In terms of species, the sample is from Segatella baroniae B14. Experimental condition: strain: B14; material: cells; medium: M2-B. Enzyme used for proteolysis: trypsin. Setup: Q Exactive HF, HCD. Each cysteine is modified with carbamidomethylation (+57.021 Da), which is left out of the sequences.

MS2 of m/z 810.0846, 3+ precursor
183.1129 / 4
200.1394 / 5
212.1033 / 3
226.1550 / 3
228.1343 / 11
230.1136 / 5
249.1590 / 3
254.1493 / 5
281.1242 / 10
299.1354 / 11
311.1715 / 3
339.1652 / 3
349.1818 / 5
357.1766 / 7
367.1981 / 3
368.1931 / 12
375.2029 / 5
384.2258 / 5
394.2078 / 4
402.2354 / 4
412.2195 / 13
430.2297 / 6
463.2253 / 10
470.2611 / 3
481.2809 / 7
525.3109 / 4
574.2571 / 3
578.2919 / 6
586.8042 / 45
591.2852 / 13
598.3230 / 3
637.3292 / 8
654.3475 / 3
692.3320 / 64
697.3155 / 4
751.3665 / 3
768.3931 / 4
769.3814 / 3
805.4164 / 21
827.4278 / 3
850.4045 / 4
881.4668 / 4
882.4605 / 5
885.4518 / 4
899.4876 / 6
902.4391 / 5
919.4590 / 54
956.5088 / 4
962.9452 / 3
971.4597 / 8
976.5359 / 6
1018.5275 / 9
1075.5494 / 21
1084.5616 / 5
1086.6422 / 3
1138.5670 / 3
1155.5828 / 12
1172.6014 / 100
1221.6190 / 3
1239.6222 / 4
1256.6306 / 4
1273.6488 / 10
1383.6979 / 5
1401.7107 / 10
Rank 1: GATSIIENLQGATPGVNITQNSSR
Chance of being right: 99%
Modifications: none
Elemental formula: C100H170N32O38
Theoretical neutral mass: 2427.2354 Da
Backbone bonds with an ion: 15 of 23
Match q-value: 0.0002
Fragment annotation: internal-NL-CO (200.1394), b3-H2O (212.1033), internal-NL (228.1343), b3 (230.1136), internal-PGV (254.1493), b4-H2O (299.1354), internal-IEN-H2O (339.1652), y3 (349.1818), internal-IEN (357.1766), internal-PGVN (368.1931), internal-GVNI (384.2258), y7-H2O^2 (394.2078), a5 (402.2354), b5-H2O (412.2195), b5 (430.2297), y4 (463.2253), internal-IIEN (470.2611), y5-NH3 (574.2571), y11-NH3^2 (578.2919), y11^2 (586.8042), y5 (591.2852), y12^2 (637.3292), b7-H2O (654.3475), y6 (692.3320), b8-H2O (768.3931), y7 (805.4164), b9-H2O (881.4668), b9-NH3 (882.4605), b9 (899.4876), y8-NH3 (902.4391), y8 (919.4590), y9 (1018.5275), y10 (1075.5494), b11 (1084.5616), b12-NH3 (1138.5670), y11 (1172.6014), b13-NH3 (1239.6222), y12 (1273.6488), y14-H2O (1383.6979), y14 (1401.7107)